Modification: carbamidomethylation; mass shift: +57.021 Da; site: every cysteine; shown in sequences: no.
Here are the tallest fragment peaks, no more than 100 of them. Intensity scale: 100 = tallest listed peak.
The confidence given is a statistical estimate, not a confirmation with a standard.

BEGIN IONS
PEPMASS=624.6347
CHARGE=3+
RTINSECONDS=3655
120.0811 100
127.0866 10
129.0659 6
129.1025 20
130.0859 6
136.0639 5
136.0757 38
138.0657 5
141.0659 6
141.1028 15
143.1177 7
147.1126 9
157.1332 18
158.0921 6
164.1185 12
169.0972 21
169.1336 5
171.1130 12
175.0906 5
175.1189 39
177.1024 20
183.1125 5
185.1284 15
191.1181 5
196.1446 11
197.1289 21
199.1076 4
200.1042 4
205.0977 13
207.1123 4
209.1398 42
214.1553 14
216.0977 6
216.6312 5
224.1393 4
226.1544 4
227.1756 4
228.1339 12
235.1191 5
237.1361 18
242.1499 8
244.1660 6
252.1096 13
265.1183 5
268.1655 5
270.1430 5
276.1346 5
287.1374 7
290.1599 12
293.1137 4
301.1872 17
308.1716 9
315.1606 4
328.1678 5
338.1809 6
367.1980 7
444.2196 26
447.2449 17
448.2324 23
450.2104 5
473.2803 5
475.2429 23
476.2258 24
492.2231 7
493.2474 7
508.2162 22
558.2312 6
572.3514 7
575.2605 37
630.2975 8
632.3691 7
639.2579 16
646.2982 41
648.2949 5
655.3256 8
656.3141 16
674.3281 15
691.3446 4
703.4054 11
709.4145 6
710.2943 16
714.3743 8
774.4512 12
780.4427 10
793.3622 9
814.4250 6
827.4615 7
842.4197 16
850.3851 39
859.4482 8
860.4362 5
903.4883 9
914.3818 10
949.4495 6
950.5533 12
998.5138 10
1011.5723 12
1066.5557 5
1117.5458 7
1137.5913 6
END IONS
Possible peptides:
- QLGGHPTPAVGFAMGM[Oxidation]ER (prob. 60%)
- QLGGHPTPAVGFAM[Oxidation]GMER (prob. 40%)
Protein match: Histidine--tRNA ligase (hisS, B4EZT2) | Residues: 296-313 | Taxon: Proteus mirabilis | Measured neutral mass: 1870.882 Da
Fragment matches for the first candidate: F immonium 120.0811, y6-CH4SO 646.2982, y8-CH4SO 850.3851, y1 175.1189, y5-CH4SO 575.2605, y4-CH4SO 444.2196, b5-NH3 476.2258, b5-H2O 475.2429, y4 508.2162, b9-NH3 842.4197, y5 639.2579, y6 710.2943, b7-NH3 674.3281, a2 214.1553, internal-GGH 252.1096, internal-LGG 228.1339, y8 914.3818, b11-NH3 998.5138, y7-CH4SO 793.3622, b9 859.4482, b2 242.1499, y2-NH3 287.1374, y11-CH4SO 1117.5458, b5 493.2474, internal-PTPA 367.1980, y1-NH3 158.0921, b4-H2O 338.1809, y9-CH4SO 949.4495, internal-GFA 276.1346, internal-PAV 268.1655, internal-TPA 270.1430, b7 691.3446, b2-H2O 224.1393

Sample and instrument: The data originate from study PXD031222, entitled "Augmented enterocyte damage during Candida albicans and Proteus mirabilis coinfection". Species in the dataset: Candida albicans and Proteus mirabilis HI4320. Sample conditions: strain: HI4320; medium: KBM cell culture medium; treatment: none (unconditioned medium); time: 5 h. Digestion was done with trypsin. The mass spectrometer used for acquisition was Q Exactive HF.